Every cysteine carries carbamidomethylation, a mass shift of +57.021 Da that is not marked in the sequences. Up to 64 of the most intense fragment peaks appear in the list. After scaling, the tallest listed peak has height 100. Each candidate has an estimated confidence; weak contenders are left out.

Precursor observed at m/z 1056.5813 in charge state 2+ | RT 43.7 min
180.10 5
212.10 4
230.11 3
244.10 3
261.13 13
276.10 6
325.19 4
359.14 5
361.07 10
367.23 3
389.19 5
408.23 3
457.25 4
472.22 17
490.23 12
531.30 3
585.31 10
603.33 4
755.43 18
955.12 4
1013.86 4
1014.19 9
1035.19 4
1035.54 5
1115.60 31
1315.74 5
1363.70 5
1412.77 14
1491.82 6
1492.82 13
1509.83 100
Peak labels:
  1115.60 y10
  1315.74 y12 +SI
  1412.77 y13 +P
  1509.83 y14 +P
  755.43 y14^2
  261.13 b2 +LM[+15.9949]
  389.19 b3 +Q
  490.23 b4 +T
  603.33 b5 +L
  1491.82 y14-H2O
  1492.82 y14-NH3
  325.19 b3-CH4SO
  472.22 b4-H2O
  585.31 b5-H2O
  212.10 internal-QT-H2O
  230.11 internal-QT
  276.10 internal-M[+15.9949]Q
ID: LM[+15.9949]QTLPPSIPTVQVDSNKK - fairly high
Mods: oxidation on M2 | Calculated monoisotopic mass: 2111.1296 Da | Precursor mass error: +8.7 ppm | Protein's organism: Dictyostelium discoideum | Precursor neutral mass: 2111.148 Da | Residues the ladder does not order: L1-M2, S8-I9, P10-K19

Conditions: The biological source of the sample is Dictyostelium discoideum. Digestion enzyme: trypsin. The fragmentation method was HCD, and the measurements were made on Q Exactive.